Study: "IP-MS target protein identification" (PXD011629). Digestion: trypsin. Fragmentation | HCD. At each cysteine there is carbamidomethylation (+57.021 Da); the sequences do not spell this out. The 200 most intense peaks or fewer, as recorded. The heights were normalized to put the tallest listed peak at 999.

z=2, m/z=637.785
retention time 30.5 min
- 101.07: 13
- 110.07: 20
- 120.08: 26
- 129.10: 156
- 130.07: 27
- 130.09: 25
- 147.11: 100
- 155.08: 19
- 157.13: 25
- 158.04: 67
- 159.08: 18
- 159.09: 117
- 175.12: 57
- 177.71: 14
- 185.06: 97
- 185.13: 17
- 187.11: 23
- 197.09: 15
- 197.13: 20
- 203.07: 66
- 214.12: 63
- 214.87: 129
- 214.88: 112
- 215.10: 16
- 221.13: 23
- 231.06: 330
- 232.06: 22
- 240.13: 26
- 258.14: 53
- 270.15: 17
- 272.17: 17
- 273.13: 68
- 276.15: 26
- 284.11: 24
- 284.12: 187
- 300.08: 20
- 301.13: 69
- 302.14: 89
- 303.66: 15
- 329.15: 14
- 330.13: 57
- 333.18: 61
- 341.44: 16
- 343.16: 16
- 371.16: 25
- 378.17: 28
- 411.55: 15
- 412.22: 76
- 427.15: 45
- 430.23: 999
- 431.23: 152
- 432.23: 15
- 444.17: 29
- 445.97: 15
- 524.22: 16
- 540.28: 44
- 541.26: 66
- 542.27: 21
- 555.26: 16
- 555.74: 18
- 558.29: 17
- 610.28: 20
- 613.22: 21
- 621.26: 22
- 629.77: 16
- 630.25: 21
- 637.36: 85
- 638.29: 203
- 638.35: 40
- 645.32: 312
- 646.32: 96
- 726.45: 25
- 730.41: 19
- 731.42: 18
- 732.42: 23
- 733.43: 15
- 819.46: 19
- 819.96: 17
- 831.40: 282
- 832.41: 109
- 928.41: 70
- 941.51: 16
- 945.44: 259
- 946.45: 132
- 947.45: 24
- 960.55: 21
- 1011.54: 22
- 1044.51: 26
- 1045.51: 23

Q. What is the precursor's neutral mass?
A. It comes to 1273.555 Da, via (m/z − 1.00728) × 2.

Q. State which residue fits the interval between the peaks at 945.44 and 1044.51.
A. The gap comes to 99.07. The residue that fits is valine (V), residue mass 99.07.

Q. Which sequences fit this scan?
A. N[Deamidated]DVNWSQPGEK
Est. probability: 98%

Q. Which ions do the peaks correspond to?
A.
430.23: y4
231.06: b2
645.32: y6
831.40: y7
945.44: y8
284.12: int PGE
129.10: y1-18
431.23: y4 isotope
946.45: y8 isotope
159.09: Imm-W
832.41: y7 isotope
147.11: y1
646.32: y6 isotope
302.14: a3
412.22: y4-18
928.41: y8-17
301.13: int NW
273.13: int NW-28
541.26: y5-17
203.07: a2
214.12: int VN
333.18: y3
330.13: b3
258.14: y2-18
427.15: b4-17
540.28: y5-18
444.17: b4
276.15: y2
1044.51: y9
130.09: y1-17
947.45: y8 2nd isotope
1045.51: y9 isotope
187.11: int DV-28
232.06: b2 isotope
630.25: b5
613.22: b5-17
542.27: y5-17 isotope
155.08: int PG
558.29: y5
215.10: int DV
432.23: y4 2nd isotope
329.15: int DVN
101.07: Imm-Q